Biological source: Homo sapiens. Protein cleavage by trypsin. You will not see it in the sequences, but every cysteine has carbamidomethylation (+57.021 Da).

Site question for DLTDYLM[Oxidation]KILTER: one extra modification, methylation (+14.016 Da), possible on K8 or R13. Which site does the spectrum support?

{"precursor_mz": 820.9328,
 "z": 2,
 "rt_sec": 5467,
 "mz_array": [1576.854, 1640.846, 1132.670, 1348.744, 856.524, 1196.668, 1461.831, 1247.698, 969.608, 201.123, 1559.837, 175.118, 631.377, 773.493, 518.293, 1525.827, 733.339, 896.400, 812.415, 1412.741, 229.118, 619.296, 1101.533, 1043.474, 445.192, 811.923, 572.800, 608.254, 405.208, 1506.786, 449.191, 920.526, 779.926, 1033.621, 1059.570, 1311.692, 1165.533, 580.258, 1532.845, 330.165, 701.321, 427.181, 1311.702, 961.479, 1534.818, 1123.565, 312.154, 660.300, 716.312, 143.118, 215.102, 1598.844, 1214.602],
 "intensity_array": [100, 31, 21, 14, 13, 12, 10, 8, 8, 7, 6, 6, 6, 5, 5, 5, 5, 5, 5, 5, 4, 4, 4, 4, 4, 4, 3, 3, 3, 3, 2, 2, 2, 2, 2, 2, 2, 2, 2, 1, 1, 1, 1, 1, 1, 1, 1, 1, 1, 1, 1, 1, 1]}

For y1 at 175.118, y4 at 518.293 and y5 at 631.377, K8 gives a match and placement on R13 gives none. Answer: K8 (DLTDYLM[Oxidation]K[Methyl]ILTER).

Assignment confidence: 0.90
Fragment assignments:
ion	m/z
y1	175.118
y3	405.208
y4	518.293
y5	631.377
y6	773.493
y7	920.526
y9	1196.668
y10	1311.702
y11	1412.741
y12	1525.827
b2	229.118
b3	330.165
b4	445.192
b5	608.254
b9	1123.565
y7-CH4SO	856.524
y8-CH4SO	969.608
y9-CH4SO	1132.670
y10-CH4SO	1247.698
y11-CH4SO	1348.744
y12-CH4SO	1461.831
b3-H2O	312.154
b4-H2O	427.181
b9-CH4SO	1059.570
a2	201.123
a5	580.258
prec-H2O^2	811.923
prec-NH3^2	812.415
prec	1640.846